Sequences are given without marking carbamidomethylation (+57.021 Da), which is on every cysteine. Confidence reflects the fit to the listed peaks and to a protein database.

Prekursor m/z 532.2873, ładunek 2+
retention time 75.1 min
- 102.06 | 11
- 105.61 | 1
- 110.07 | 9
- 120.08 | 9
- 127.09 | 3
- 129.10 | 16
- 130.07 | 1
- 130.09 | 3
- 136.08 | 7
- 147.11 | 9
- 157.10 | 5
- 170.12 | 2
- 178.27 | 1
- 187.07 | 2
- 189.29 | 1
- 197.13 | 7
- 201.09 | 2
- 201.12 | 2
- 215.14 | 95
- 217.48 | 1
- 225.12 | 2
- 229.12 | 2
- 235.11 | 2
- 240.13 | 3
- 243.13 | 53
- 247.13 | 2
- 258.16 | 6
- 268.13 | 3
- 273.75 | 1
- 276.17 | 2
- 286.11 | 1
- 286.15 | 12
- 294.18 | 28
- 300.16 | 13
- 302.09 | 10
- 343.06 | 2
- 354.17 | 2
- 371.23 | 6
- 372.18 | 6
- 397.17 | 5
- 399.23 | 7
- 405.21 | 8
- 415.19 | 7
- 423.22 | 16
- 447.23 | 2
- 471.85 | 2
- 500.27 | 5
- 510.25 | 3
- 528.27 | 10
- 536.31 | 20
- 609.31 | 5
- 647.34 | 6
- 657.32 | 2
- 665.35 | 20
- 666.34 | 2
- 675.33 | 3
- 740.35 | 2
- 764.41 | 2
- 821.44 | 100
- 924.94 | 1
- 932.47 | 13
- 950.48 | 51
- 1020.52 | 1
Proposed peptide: IEGVELEFK
Match probability: 99%
PTMs: none
Precursor mass error: +0.3 ppm
Order not fixed by the main ion series: none
Peaks accounted for: {"102.06": "imm(E)", "120.08": "imm(F)", "129.10": "y1-H2O+", "130.09": "y1-NH3+", "147.11": "y1+", "157.10": "int(GV)", "187.07": "int(EG)", "201.12": "int(VE-CO)", "215.14": "a2+", "225.12": "b2-H2O+", "229.12": "int(VE)", "243.13": "b2+", "276.17": "y2-H2O+", "294.18": "y2+", "300.16": "b3+", "354.17": "int(ELE-H2O)", "371.23": "a4+", "372.18": "int(ELE)", "399.23": "b4+", "405.21": "y3-H2O+", "415.19": "int(EGVE)", "423.22": "y3+", "500.27": "a5+", "510.25": "b5-H2O+", "528.27": "b5+", "536.31": "y4+", "647.34": "y5-H2O+", "665.35": "y5+", "764.41": "y6+", "821.44": "y7+", "932.47": "y8-H2O+", "950.48": "y8+"}

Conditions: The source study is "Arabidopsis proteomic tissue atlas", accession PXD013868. The origin of the sample is Arabidopsis thaliana. Atlas of the proteome and phosphoproteome of 30 tissues of Arabidopsis thaliana Col-0, with protein complex profiling by size-exclusion chromatography in leaf, flower and root, and a seed protein chase experiment with cycloheximide or MG132 over 8 to 24 h. Each sample was deeply fractionated offline, so runs are fractions of samples. Tissues homogenized, trypsin digested; full proteome fractionated by hydrophilic strong anion exchange (24 fractions), phosphopeptides IMAC-enriched and basic RP fractionated; native SEC (Superose 6, 80 fractions); DDA on Q Exactive HF. Sample details: strain: Columbia-0; genotype: wild type. The proteins were cleaved with trypsin. Acquired on Q Exactive HF with HCD.